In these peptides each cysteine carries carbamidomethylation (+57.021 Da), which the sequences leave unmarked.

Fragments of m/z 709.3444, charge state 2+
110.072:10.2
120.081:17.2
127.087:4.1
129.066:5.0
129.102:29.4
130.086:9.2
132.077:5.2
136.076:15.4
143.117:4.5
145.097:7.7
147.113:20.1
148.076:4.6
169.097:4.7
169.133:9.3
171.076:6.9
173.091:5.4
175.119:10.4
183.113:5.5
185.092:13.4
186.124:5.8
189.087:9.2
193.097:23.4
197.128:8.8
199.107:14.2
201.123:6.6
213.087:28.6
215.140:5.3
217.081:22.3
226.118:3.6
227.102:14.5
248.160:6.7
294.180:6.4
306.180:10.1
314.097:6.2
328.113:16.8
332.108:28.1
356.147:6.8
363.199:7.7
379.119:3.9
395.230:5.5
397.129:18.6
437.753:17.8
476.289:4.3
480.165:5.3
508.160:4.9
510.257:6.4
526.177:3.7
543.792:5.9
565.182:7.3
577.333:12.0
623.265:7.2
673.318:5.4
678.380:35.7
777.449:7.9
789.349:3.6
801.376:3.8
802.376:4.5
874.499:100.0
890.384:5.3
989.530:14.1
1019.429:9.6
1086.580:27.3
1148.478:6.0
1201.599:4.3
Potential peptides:
  TDDPDPVTTLTSR | 0.99
Explained intensity: 56%
Bonds covered: 10 of 12
Source protein: Globin domain-containing protein (GEV33_008708, A0A8J6HG80)
Residues: 15-27
Protein's organism: Tenebrio molitor
Order taken from the database: T1-D2, T11-S12
Interpreted peaks: internal PV-CO 169.13; y1 175.12; internal VT-H2O 183.11; internal DP-CO 185.09; a2 189.09; internal PV 197.13; internal VT 201.12; internal DP 213.09; internal TL 215.14; b2 217.08; b3-H2O 314.10; internal DDP 328.11; b3 332.11; y3 363.20; y8 2+ 437.75; y4 476.29; internal PDPVT 510.26; b5-H2O 526.18; y10 2+ 543.79; y5 577.33; y6 678.38; y7 777.45; y8 874.50; y9 989.53; y10 1086.58; y11 1201.60

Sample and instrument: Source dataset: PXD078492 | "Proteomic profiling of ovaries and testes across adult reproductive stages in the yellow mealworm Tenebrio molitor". The sample was taken from Tenebrio molitor. Gonad proteins digested to peptides; EASY-nLC 1200 with C18 trap and 15 cm analytical column, 120-min gradient, Q Exactive HF, data-dependent acquisition. Recorded for this sample: material: ovary; time: 1 days post-eclosion. Enzyme: trypsin. Instrument: Q Exactive HF (fragmentation by HCD).